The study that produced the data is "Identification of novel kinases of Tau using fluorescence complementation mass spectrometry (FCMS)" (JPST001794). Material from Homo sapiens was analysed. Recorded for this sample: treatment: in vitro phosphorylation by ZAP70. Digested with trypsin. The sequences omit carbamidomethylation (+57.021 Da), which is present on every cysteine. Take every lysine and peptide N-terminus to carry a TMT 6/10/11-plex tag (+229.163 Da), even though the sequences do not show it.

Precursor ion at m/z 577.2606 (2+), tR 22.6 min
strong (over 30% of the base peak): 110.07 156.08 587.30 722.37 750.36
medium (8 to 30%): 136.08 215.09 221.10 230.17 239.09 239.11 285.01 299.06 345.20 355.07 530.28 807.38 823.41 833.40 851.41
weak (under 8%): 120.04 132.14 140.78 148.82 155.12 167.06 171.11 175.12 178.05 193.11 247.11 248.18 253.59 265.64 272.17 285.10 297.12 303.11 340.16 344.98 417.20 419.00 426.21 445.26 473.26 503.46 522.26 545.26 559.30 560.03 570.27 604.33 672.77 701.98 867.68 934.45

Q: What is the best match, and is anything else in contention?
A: {"DQGGYTM(ox)H": "99%"}

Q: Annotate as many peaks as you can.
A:
110.07: imm H
136.08: imm Y
156.08: y1
230.17: intact tag
239.11: y2-CH4SO
285.10: y2-H2O
303.11: y2
340.16: y3-CH4SO
345.20: b1
445.26: a2
473.26: b2
530.28: b3
545.26: p-CH4SO++
559.30: a4
570.27: b4-NH3
587.30: b4
722.37: a5
750.36: b5
823.41: a6
833.40: b6-H2O
851.41: b6
934.45: b7-CH4SO

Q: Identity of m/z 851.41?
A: What appears at m/z 851.41 is b6, namely the first 6 residues (DQGGYT), charge 1+.

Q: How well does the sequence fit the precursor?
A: Theoretical m/z 577.2609; mass error -0.5 ppm.